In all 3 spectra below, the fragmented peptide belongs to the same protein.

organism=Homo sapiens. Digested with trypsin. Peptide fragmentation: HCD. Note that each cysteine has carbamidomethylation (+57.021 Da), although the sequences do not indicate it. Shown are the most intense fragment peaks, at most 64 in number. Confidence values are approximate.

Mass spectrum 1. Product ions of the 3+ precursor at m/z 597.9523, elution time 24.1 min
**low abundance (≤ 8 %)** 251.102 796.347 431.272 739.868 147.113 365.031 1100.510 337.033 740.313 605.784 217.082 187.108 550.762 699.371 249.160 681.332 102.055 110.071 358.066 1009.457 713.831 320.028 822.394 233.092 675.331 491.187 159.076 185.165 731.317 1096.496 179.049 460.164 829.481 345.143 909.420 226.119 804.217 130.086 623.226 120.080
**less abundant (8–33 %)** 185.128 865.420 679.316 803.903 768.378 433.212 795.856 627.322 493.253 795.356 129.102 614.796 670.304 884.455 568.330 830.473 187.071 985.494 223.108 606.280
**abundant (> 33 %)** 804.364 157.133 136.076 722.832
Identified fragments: 147.11 = y1 +K, 431.27 = y3 +RQ, 568.33 = y4 +H, 699.37 = y5 +M, 884.46 = y7 +GQ, 985.49 = y8 +T, 493.25 = y8²⁺, 550.76 = y9²⁺ +D, 614.80 = y10²⁺ +Q, 679.32 = y11²⁺ +E, 722.83 = y12²⁺ +S, 804.36 = y13²⁺ +Y, 185.13 = b2 +AI, 129.10 = y1-H2O, 130.09 = y1-NH3, 605.78 = y10-H2O²⁺, 606.28 = y10-NH3²⁺, 713.83 = y12-H2O²⁺, 795.36 = y13-H2O²⁺, 795.86 = y13-NH3²⁺, 157.13 = a2, 159.08 = internal-TG, 217.08 = internal-SE, 223.11 = internal-YS-CO, 233.09 = internal-YS-H2O, 251.10 = internal-YS, 460.16 = internal-SEQD, 102.06 = imm E, 110.07 = imm H, 136.08 = imm Y
Top hit: AIYSEQDTGQMHRQK [99%]

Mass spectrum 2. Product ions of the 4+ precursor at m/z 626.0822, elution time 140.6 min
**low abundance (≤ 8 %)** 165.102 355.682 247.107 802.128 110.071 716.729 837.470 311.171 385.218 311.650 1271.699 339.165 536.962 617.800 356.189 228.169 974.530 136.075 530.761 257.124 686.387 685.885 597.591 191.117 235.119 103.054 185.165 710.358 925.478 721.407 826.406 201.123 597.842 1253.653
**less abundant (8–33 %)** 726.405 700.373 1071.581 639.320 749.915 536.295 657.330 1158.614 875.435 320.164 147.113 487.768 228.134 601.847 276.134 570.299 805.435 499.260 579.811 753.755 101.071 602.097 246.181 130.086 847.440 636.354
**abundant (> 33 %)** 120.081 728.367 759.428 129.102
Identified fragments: 147.11 = y1 +K, 246.18 = y2 +V, 837.47 = y7, 974.53 = y8 +H, 487.77 = y8²⁺, 1071.58 = y9 +P, 536.30 = y9²⁺, 1158.61 = y10 +S, 579.81 = y10²⁺, 1271.70 = y11 +I, 636.35 = y11²⁺, 685.89 = y12²⁺ +V, 721.41 = y13²⁺ +A, 749.92 = y14²⁺ +G, 385.22 = b3 +RLD, 499.26 = b4 +N, 570.30 = b5 +A, 657.33 = b6 +S, 728.37 = b7 +A, 875.44 = b8 +F, 530.76 = b10²⁺ +QG, 129.10 = y1-H2O, 130.09 = y1-NH3, 228.17 = y2-H2O, 805.44 = y15-NH3²⁺, 639.32 = b6-H2O, 320.16 = b6-H2O²⁺, 710.36 = b7-H2O, 355.68 = b7-H2O²⁺, 700.37 = a7, 847.44 = a8, 201.12 = internal-IS, 228.13 = internal-GAV, 235.12 = internal-PH, 257.12 = internal-QGA, 276.13 = internal-FQ, 101.07 = imm Q, 110.07 = imm H, 120.08 = imm F, 136.08 = imm Y, 686.39 = y12²⁺ 13C
Top hit: RLDNASAFQGAVISPHYDSLLVK [99%]

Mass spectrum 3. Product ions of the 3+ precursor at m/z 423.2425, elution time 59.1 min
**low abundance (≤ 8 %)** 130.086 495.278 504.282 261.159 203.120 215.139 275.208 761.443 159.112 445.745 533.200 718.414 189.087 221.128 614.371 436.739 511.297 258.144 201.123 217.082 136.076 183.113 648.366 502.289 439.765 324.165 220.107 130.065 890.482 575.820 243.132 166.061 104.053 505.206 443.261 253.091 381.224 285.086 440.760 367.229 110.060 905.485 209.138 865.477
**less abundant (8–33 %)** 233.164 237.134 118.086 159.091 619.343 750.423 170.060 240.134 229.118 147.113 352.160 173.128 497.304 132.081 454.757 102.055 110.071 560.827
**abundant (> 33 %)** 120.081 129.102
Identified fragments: 118.09 = y1 +V, 750.42 = y6, 439.77 = y7²⁺ +K, 504.28 = y8²⁺ +E, 560.83 = y9²⁺ +I, 261.16 = b2 +FI, 454.76 = b7²⁺, 511.30 = b8²⁺ +I, 575.82 = b9²⁺ +E, 229.12 = y2-H2O, 240.13 = y4-H2O²⁺, 495.28 = y8-H2O²⁺, 445.75 = b7-H2O²⁺, 502.29 = b8-H2O²⁺, 233.16 = a2, 215.14 = internal-IE-CO, 243.13 = internal-IE, 258.14 = internal-EK, 102.06 = imm E, 110.07 = imm H, 120.08 = imm F
Top hit: FIEKPRHIEV [99%]

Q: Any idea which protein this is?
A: Pyruvate carboxylase, mitochondrial (PC, P11498).

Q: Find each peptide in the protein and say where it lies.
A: AIYSEQDTGQMHRQK (65-79), FIEKPRHIEV (238-247), RLDNASAFQGAVISPHYDSLLVK (406-428).

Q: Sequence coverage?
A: Coverage = 48/1178 residues = 4%.